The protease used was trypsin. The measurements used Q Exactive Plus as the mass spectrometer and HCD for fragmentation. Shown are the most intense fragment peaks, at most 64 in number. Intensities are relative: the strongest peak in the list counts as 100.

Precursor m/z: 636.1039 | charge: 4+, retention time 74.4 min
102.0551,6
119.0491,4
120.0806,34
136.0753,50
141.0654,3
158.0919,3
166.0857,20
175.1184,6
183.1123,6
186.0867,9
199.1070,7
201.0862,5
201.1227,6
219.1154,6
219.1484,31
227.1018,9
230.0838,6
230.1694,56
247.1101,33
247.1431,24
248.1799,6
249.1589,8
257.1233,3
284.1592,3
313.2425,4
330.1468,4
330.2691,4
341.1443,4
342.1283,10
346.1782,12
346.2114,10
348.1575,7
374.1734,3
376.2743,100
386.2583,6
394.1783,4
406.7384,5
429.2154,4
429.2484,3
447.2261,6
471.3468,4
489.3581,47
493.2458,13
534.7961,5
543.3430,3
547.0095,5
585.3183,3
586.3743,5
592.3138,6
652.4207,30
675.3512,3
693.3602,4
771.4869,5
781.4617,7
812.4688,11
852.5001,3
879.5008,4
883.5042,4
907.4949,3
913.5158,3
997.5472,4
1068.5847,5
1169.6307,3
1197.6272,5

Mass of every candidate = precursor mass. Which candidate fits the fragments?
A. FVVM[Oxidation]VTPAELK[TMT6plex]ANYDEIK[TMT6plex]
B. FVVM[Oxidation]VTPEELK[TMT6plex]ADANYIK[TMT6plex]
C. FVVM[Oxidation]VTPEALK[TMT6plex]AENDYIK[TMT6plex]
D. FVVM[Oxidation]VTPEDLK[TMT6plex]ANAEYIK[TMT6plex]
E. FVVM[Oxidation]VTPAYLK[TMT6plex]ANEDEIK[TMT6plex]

Answer: D (FVVM[Oxidation]VTPEDLK[TMT6plex]ANAEYIK[TMT6plex]).

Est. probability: 0.99
Ion assignments: E immonium = 102.0551; F immonium = 120.0806; Y immonium = 136.0753; internal-AN-CO = 158.0919; internal-VT-H2O = 183.1123; internal-AN = 186.0867; internal-TP = 199.1070; internal-AE = 201.0862; internal-VT = 201.1227; internal-VM[Oxidation]-CO = 219.1154; a2+ = 219.1484; internal-PE = 227.1018; cleaved tag = 230.1694; internal-VM[Oxidation] = 247.1101; b2+ = 247.1431; internal-ANA = 257.1233; internal-M[Oxidation]VT-H2O = 330.1468; internal-PED = 342.1283; internal-VVM[Oxidation] = 346.1782; b3+ = 346.2114; internal-M[Oxidation]VT = 348.1575; y1+ = 376.2743; b4-CH4SO+ = 429.2484; internal-VM[Oxidation]VT = 447.2261; y2-H2O+ = 471.3468; y2+ = 489.3581; b4+ = 493.2458; internal-K[TMT6plex]AN = 543.3430; internal-DLK[TMT6plex] = 586.3743; b5+ = 592.3138; y3+ = 652.4207; b6-H2O+ = 675.3512; b6+ = 693.3602; y4+ = 781.4617; internal-PEDLK[TMT6plex] = 812.4688; y5+ = 852.5001; internal-PEDLK[TMT6plex]A = 883.5042